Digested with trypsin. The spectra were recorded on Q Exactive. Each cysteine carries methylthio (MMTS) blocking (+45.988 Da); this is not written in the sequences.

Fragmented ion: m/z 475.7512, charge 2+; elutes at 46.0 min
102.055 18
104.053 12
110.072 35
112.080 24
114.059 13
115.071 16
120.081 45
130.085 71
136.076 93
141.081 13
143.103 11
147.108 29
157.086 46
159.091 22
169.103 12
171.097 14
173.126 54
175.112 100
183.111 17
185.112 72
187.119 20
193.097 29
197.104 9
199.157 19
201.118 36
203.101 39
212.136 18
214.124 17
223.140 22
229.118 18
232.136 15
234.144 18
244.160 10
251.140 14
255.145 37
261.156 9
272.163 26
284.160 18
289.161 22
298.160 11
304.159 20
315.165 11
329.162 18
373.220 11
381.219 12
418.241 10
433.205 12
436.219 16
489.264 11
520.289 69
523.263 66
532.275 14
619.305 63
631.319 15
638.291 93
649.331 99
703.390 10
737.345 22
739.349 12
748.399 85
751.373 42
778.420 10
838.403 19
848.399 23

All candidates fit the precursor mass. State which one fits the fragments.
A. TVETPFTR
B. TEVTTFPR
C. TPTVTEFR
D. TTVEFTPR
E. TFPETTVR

D, namely TTVEFTPR.

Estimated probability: 98%
Fragment assignments:
mz,ion
102.055,imm. E
120.081,imm. F
203.101,b2+
255.145,y2-NH3+
284.160,b3-H2O+
373.220,y3+
520.289,y4+
631.319,y5-H2O+
649.331,y5+
748.399,y6+